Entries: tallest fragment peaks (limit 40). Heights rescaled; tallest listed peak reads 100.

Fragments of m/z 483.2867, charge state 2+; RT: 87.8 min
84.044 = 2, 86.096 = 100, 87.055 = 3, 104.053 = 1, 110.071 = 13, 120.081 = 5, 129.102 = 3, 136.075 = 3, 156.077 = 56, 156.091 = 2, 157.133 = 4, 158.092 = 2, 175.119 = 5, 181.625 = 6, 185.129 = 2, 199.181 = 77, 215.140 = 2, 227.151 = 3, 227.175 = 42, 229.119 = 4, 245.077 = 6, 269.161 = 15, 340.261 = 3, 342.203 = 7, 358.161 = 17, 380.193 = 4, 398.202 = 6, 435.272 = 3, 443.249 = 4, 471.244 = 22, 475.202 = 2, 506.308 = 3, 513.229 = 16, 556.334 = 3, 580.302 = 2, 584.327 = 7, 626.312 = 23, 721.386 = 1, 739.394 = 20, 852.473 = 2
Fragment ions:
- 156.08: y1 +H
- 269.16: y2 +I
- 398.20: y3 +E
- 513.23: y4 +D
- 626.31: y5 +I
- 739.39: y6 +I
- 852.47: y7 +L
- 227.18: b2 +LL
- 340.26: b3 +I
- 380.19: y3-18
- 721.39: y6-18
- 199.18: a2
- 229.12: internal-ID
- 245.08: internal-DE
- 342.20: internal-IID
- 358.16: internal-IDE
- 471.24: internal-IIDE
- 84.04: immonium E-18
- 86.10: immonium L/I
- 110.07: immonium H
Candidate: LLIIDEIH
How sure: 99%
Alternative assignments: none
Modifications: none
Error: -0.5 ppm
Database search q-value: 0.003
Cleavage: one end was not made by the enzyme
Residues whose order the peaks leave open: none

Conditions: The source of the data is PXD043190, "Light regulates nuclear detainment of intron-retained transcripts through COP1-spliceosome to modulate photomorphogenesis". The sample comes from Arabidopsis thaliana. Sample details: genotype: DCS3 overexpression (HA tag); treatment: immunoprecipitation bait DCS3 (HA tag). Enzyme: trypsin. Spectra were acquired by HCD fragmentation; the instrument was Orbitrap Fusion.